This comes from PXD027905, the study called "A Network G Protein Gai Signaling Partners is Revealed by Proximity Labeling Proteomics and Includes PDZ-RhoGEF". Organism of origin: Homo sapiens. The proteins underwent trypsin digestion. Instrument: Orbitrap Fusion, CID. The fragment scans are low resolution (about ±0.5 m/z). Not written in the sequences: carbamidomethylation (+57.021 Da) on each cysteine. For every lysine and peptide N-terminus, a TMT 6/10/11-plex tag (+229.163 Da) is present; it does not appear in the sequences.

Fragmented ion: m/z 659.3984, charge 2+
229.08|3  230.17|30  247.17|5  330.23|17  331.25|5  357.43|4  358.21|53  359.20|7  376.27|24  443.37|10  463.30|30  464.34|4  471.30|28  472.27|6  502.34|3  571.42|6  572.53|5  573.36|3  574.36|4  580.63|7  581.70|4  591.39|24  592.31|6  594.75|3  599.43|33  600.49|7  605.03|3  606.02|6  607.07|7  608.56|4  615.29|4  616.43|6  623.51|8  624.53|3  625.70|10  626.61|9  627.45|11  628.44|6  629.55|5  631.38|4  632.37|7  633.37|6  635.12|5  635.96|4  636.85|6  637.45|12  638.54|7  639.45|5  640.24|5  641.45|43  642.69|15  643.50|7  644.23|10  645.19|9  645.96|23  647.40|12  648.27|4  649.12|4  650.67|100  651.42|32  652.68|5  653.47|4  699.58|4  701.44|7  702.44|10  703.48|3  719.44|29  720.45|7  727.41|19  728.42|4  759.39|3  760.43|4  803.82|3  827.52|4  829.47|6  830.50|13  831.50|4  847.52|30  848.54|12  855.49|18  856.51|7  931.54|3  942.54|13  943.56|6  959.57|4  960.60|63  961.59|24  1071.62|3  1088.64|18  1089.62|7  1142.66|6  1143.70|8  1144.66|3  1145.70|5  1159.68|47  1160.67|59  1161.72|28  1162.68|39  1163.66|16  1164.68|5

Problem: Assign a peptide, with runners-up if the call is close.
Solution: QLQQQSK [high, 99%]

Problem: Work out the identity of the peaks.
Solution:
- 330.23: a1
- 358.21: b1
- 376.27: y1
- 443.37: a2
- 463.30: y2
- 464.34: y2 13C
- 471.30: b2
- 472.27: b2 13C
- 571.42: a3
- 574.36: y3-NH3
- 591.39: y3
- 592.31: y3 13C
- 599.43: b3
- 600.49: b3 13C
- 650.67: precursor-H2O^2
- 701.44: y4-H2O
- 702.44: y4-NH3
- 703.48: y4-NH3 13C
- 719.44: y4
- 720.45: y4 13C
- 727.41: b4
- 728.42: b4 13C
- 827.52: a5
- 829.47: y5-H2O
- 830.50: y5-NH3
- 831.50: y5-NH3 13C
- 847.52: y5
- 848.54: y5 13C
- 855.49: b5
- 856.51: b5 13C
- 942.54: b6
- 960.60: y6
- 961.59: y6 13C

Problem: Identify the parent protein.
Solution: Histone deacetylase 7 (HDAC7, Q8WUI4), residues 691 to 697.

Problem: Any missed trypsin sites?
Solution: None.

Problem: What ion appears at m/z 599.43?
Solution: At m/z 599.43 the ion is b3, which denotes the first 3 residues (QLQ), charge 1+.

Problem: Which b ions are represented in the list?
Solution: b1, b2, b3, b4, b5 and b6.